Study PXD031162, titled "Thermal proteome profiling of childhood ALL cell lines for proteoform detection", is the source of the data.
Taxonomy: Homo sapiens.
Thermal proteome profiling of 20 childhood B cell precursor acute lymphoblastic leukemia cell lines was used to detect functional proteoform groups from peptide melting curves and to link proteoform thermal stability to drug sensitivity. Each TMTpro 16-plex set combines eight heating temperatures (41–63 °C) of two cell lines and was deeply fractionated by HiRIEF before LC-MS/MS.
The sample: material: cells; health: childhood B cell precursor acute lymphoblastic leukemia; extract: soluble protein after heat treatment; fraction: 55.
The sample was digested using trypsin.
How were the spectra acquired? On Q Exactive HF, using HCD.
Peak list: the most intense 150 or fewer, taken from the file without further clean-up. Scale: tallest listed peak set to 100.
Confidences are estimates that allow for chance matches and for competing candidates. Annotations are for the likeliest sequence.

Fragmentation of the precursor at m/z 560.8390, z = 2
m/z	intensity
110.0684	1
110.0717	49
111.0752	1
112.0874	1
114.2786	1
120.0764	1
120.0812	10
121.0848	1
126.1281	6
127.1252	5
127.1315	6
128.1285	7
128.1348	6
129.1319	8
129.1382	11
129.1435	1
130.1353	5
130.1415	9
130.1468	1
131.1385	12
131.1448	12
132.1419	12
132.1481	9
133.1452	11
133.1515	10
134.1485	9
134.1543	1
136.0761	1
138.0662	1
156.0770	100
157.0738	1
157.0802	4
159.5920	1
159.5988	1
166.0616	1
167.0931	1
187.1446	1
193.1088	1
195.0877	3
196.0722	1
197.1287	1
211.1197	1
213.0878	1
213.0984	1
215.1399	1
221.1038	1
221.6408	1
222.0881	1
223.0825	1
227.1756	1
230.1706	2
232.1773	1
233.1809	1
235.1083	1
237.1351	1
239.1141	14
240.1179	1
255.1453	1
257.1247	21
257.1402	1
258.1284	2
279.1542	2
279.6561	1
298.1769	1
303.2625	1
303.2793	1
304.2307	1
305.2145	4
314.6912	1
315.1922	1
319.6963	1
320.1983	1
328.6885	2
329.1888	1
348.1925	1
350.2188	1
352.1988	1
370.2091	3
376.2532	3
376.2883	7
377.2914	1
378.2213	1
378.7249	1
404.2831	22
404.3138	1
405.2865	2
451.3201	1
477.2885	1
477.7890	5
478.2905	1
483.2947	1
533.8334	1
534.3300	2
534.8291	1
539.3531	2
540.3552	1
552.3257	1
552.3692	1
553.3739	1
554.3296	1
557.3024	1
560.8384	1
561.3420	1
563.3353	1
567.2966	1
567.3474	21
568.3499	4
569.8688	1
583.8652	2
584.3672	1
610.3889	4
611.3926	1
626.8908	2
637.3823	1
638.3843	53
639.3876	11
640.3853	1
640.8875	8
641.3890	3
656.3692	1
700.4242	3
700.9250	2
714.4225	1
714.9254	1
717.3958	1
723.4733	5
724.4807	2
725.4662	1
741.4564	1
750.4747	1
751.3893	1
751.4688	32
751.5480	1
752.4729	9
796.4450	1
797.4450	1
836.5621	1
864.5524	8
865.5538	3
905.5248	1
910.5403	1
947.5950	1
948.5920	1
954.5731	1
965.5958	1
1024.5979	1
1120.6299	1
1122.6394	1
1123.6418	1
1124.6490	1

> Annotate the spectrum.
imm. H at 110.07; imm. H isotope at 111.08; reporter ion at 126.13; reporter ion at 127.13; reporter ion at 127.13; reporter ion at 128.13; reporter ion at 128.13; reporter ion at 129.13; reporter ion at 129.14; reporter ion at 129.14; reporter ion at 130.14; reporter ion at 130.14; reporter ion at 130.15; reporter ion at 131.14; reporter ion at 131.14; reporter ion at 132.14; reporter ion at 132.15; reporter ion at 133.15; reporter ion at 133.15; reporter ion at 134.15; reporter ion at 134.15; imm. Y at 136.08; y1-H2O at 138.07; y1 at 156.08; y1 isotope at 157.08; internal-LT-CO at 187.14; internal-LT-H2O at 197.13; internal-LT at 215.14; internal-IL at 227.18; internal-YA at 235.11; y2-H2O at 239.11; y2-H2O isotope at 240.12; y2 at 257.12; y2 isotope at 258.13; whole tag at 305.21; internal-YAI at 348.19; y3-H2O at 352.20; y3 at 370.21; a1 at 376.29; a1 isotope at 377.29; b1 at 404.28; b1 isotope at 405.29; y4 at 483.29; a2 at 539.35; a2 isotope at 540.36; p-NH3 2+ at 552.33; y5 at 554.33; p 2+ at 560.84; p 2+ isotope at 561.34; b2 at 567.35; b2 isotope at 568.35; a3 at 610.39; a3 isotope at 611.39; b3 at 638.38; b3 isotope at 639.39; b3 2nd isotope at 640.39; y6 at 717.40; a4 at 723.47; a4 isotope at 724.48; b4 at 751.47; b4 isotope at 752.47; a5 at 836.56; b5 at 864.55; b5 isotope at 865.55; b6-H2O at 947.60; b6-H2O isotope at 948.59; b6 at 965.60

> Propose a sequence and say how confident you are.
{"(tmtpro)-VYAILTH": "firm"}

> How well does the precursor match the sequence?
Taking 560.8379 as the calculated m/z, the error equals +1.9 ppm.

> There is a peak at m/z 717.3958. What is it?
m/z 717.3958 corresponds to y6, i.e. the last 6 residues (YAILTH), charge 1+.

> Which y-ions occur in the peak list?
y1, y2, y3, y4, y5 and y6.

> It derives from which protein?
Ribose-phosphate pyrophosphokinase 1 (PRPS1, P60891), residues 244 to 250 (not unique: other genes encoding it, 2).